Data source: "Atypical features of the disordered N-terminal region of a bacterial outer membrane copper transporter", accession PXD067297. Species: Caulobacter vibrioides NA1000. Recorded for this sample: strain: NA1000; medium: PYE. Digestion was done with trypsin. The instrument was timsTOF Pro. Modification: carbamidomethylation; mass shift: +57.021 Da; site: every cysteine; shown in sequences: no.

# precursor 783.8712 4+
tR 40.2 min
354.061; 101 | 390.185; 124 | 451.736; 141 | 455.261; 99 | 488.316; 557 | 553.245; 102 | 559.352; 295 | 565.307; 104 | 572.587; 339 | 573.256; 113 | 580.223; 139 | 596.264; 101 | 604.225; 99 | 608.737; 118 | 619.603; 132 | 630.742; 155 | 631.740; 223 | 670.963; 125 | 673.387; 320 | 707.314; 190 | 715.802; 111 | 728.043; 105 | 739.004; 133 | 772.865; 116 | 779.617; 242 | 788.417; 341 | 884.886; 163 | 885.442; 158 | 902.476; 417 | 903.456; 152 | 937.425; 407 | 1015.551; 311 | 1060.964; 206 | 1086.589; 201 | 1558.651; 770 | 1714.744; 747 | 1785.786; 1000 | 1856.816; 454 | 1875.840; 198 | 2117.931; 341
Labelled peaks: {"y4": 488.316, "y5 +A": 559.352, "y6 +N": 673.387, "y7 +D": 788.417, "y8 +N": 902.476, "y8²⁺": 451.736, "y9 +L": 1015.551, "y10 +A": 1086.589, "y21³⁺": 728.043, "b10²⁺": 580.223, "b11²⁺ +T": 630.742, "b13²⁺ +LG": 715.802, "b14 +Q": 1558.651, "b15³⁺ +V": 553.245, "b16 +G": 1714.744, "b17 +A": 1785.786, "b18 +A": 1856.816, "b18³⁺": 619.603, "b20 +W[Trp->Kynurenin]A": 2117.931, "y8-NH3": 885.442, "b17-NH3²⁺": 884.886, "precursor-NH3⁴⁺": 779.617}
Candidate sequences: {"YEDHDAYGAHTLGQVGAAW[Trp->Kynurenin]ALNDNATVLR": "strong"}
Modified residues: oxidation to kynurenine on W19
Molecular formula: C136H202N40O46
Precursor error: -4.5 ppm
Explained intensity: 71%
Bonds covered: 16 of 28
Protein match: Vitamin B12 receptor (CCNA_01826, A0A0H3C7I0)
Location: 396-424
Observed mass: 3131.456 Da
Stretches of unproven order: Y1-G8, A9-H10, L12-G13, T26-R29